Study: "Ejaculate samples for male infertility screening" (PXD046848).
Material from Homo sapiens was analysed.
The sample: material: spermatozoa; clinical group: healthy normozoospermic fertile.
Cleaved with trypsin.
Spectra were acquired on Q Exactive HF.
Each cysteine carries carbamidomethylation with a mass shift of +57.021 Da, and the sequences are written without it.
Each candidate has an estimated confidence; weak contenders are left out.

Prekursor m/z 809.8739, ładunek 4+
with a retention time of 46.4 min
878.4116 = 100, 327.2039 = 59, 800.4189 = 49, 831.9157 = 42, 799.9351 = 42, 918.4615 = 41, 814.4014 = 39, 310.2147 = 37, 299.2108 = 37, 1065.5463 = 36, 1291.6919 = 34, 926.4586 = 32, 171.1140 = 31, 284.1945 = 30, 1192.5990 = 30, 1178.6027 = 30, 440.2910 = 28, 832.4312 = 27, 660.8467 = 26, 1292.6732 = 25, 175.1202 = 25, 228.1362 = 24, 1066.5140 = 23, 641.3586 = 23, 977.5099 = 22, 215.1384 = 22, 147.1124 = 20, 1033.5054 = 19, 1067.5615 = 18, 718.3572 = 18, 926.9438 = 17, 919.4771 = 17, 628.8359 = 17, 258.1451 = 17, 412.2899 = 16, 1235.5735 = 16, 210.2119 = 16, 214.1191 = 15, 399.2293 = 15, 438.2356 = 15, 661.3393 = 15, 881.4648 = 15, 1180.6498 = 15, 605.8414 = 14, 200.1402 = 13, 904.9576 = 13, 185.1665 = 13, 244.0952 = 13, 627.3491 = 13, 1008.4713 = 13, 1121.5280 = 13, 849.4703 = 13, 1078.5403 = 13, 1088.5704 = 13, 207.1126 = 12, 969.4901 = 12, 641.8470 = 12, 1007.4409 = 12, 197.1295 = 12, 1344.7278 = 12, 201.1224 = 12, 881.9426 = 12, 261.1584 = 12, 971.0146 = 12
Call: ASSENCYSVYADQVNIDYLM(+15.99)NRPQNLR
Est. probability: 0.60
Neutral mass: 3235.466 Da
Ion assignments: y13^2 (831.9157); y10^2 (660.8467); y1 (175.1202); y11^2 (718.3572); y14^2 (881.4648); y5 (627.3491)